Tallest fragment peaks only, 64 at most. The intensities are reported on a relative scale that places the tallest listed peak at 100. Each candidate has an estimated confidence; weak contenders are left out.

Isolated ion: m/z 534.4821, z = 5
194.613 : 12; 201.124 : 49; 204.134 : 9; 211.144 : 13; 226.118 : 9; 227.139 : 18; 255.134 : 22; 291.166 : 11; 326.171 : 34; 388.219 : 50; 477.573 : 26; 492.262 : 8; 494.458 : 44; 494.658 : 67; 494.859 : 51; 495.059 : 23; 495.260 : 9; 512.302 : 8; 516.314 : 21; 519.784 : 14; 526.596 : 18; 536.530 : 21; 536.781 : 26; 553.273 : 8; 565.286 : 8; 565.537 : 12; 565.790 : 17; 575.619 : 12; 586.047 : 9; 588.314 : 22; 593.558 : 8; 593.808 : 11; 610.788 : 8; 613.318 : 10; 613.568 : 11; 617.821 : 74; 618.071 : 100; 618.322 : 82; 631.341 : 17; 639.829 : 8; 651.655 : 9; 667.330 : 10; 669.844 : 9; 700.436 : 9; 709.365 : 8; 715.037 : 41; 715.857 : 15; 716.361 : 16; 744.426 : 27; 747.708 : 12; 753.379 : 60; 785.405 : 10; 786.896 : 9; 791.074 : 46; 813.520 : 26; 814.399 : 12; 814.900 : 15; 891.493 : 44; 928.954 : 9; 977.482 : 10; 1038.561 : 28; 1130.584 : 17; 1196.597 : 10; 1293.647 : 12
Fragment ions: y2 +GK 204.134, y3 +S 291.166, y4 +P 388.219, y4(2+) 194.613, y5 +K 516.314, y6 +D 631.341, y7 +L 744.426, y8 +F 891.493, y9 +F 1038.561, y9(2+) 519.784, y10(2+) +H 588.314, y11(2+) +Y 669.844, y13(2+) +SF 786.896, y18(3+) 715.037, y19(3+) +D 753.379, y20(3+) +L 791.074, y21(5+) +P 494.458, b2 +LS 201.124, y16-NH3(2+) 928.954, internal PLD 326.171, y21(5+) isotope 494.658, y21(5+) 2nd isotope 494.859, y21(5+) 3rd isotope 495.059
Putative peptide: LSPLDIRETASFYHFFLDKPSGK 99%
Modifications: none
Theoretical neutral mass: 2667.3697 Da
Precursor mass error: +1.7 ppm
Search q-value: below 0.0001
Protein: NAD-reducing hydrogenase HoxS subunit alpha (hoxF, P22317)
Protein positions: 47-69
Taxon: Cupriavidus necator
Neutral mass: 2667.374 Da

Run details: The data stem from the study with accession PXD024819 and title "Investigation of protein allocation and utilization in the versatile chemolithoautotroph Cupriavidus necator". Species sampled: Cupriavidus necator H16. Conditions of this sample: strain: H16 (DSM 428); genome: GCA_000009285.2; material: whole cells; setting: chemostat steady state; medium: minimal medium, ammonium limitation (fructose carbon source); dilution rate: 0.20 per hour. enzyme=trypsin. Acquisition details: instrument Q Exactive HF, fragmentation HCD.